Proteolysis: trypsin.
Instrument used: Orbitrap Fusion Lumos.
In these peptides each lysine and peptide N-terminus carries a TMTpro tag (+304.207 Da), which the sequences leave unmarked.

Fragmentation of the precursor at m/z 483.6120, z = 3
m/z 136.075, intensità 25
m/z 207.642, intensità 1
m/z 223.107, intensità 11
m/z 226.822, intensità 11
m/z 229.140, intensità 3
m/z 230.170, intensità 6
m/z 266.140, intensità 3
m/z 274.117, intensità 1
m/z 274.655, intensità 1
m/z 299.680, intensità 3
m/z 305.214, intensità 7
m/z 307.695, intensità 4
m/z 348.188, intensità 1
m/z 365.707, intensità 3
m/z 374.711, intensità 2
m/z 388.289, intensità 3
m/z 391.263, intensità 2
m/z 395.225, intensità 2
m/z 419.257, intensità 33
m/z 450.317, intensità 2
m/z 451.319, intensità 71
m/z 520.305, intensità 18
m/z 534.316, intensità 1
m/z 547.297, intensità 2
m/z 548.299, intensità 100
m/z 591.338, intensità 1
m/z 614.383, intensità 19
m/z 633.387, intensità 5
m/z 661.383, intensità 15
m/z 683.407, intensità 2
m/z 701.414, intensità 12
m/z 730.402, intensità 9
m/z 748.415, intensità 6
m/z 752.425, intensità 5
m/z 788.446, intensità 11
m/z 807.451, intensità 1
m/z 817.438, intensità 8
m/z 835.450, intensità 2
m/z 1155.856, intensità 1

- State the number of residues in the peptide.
  7 residues.

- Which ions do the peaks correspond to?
  451.319 [y1] | 614.383 [y2] | 307.695 [y2²⁺] | 701.414 [y3] | 788.446 [y4] | 419.257 [b1] | 548.299 [b2] | 661.383 [b3] | 748.415 [b4] | 835.450 [b5] | 683.407 [y3-H2O] | 730.402 [b4-H2O] | 817.438 [b5-H2O] | 391.263 [a1] | 520.305 [a2] | 633.387 [a3] | 807.451 [a5] | 136.075 [immonium Y] | 305.214 [whole tag]

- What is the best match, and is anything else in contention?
  NELSSYK 99%

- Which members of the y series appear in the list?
  y1, y2, y3 and y4.